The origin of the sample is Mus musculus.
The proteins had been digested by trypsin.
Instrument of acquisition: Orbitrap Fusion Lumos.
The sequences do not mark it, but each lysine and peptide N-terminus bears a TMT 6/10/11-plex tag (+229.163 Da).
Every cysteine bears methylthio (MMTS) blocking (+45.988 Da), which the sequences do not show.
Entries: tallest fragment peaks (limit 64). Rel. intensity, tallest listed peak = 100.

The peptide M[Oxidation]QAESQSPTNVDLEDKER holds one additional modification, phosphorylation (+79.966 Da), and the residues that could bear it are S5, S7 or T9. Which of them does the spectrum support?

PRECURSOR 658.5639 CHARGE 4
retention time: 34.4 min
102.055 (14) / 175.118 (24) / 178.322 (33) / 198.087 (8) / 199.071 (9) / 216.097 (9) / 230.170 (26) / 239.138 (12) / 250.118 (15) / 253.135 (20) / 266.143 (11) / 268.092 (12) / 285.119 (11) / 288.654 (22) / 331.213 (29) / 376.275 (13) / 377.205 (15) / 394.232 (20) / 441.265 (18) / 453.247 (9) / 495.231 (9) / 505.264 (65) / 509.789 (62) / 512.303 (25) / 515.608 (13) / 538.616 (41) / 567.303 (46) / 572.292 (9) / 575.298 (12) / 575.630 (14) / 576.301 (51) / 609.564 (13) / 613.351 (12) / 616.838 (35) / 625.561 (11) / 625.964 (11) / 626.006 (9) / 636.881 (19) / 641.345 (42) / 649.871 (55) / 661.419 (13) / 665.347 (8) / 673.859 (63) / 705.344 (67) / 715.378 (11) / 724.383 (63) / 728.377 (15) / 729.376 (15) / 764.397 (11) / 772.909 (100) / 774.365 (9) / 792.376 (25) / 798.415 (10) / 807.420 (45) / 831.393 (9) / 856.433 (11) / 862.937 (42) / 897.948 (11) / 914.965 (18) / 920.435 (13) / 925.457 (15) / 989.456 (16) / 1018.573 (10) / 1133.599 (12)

Modification site S7, peptide M[Oxidation]QAESQS[Phospho]PTNVDLEDKER. The evidence from b5 at 792.376 and b6 at 920.435 fits S7 and not S5. S7 fits y11 3+ at 515.608, y10 2+ at 724.383 and y11 2+ at 772.909; the alternative, T9, fails to.

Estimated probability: 99%
Fragment assignments: 102.055 is imm. E | 175.118 is y1 | 198.087 is internal SQ-H2O | 216.097 is internal SQ | 230.170 is whole tag | 331.213 is y3 2+ | 377.205 is b1 | 441.265 is b2-CH4SO | 453.247 is y5 2+ | 505.264 is b2 | 509.789 is y6 2+ | 512.303 is b3-CH4SO | 515.608 is y11 3+ | 567.303 is y7 2+ | 576.301 is b3 | 616.838 is y8 2+ | 641.345 is b4-CH4SO | 661.419 is y3 | 665.347 is y9-NH3 2+ | 673.859 is y9 2+ | 705.344 is b4 | 715.378 is y10-H2O 2+ | 724.383 is y10 2+ | 728.377 is b5-CH4SO | 764.397 is y11-NH3 2+ | 772.909 is y11 2+ | 774.365 is b5-H2O | 792.376 is b5 | 807.420 is y12-H3PO4 2+ | 856.433 is b6-CH4SO | 914.965 is y14-H3PO4 2+ | 920.435 is b6 | 989.456 is b7-H3PO4 | 1018.573 is y6 | 1133.599 is y7